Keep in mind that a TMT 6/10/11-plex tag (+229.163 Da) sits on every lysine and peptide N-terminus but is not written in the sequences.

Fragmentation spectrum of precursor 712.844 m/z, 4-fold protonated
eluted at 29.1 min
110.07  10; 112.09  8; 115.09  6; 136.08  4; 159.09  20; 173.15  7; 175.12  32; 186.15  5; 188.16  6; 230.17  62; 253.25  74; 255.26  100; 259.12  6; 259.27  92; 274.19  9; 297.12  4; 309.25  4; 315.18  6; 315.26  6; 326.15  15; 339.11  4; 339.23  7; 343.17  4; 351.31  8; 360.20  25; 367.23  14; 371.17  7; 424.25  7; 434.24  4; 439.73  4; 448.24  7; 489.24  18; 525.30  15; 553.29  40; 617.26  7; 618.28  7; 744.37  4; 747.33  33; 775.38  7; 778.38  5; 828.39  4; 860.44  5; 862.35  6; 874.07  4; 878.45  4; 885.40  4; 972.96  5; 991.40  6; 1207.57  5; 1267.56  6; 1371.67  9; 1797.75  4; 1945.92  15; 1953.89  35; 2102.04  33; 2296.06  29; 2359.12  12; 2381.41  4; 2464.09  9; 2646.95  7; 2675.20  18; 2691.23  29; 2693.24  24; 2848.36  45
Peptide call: HGEWRPSYEKEEDEEEGQR - 99%
PTMs: only the fixed ones
Formula: C116[13C]8H184N32[15N]2O43
Calculated monoisotopic mass: 2847.3466 Da
Backbone bonds with an ion: 13 of 18
Residues whose order the peaks leave open: W4-R5, P6-S7, Y8-E9, K10-E11, G17-Q18
Assigned peaks: y1 +R = 175.12, y3 +GQ = 360.20, y4 +E = 489.24, y5 +E = 618.28, y6 +E = 747.33, y7 +D = 862.35, y8 +E = 991.40, y12^2 = 885.40, y14 +PS = 1953.89, y16 +WR = 2296.06, b1 +H = 367.23, b2 +G = 424.25, b3 +E = 553.29, b5^2 +WR = 448.24, b9 = 1371.67, b13 = 2102.04, b14^3 +E = 744.37, y3-NH3 = 343.17, b5-NH3 = 878.45, b5-NH3^2 = 439.73, a1 = 339.23, a3 = 525.30, p = 2848.36, H immonium = 110.07, R-NH3 immonium = 112.09, Y immonium = 136.08, W immonium = 159.09, tag ion = 230.17

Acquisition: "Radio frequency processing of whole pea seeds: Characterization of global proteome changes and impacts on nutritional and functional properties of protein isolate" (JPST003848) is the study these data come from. Source organism: Lathyrus oleraceus subsp. oleraceus. Experimental condition: material: seed protein isolate. Cleavage enzyme: trypsin. Instrument = Q Exactive.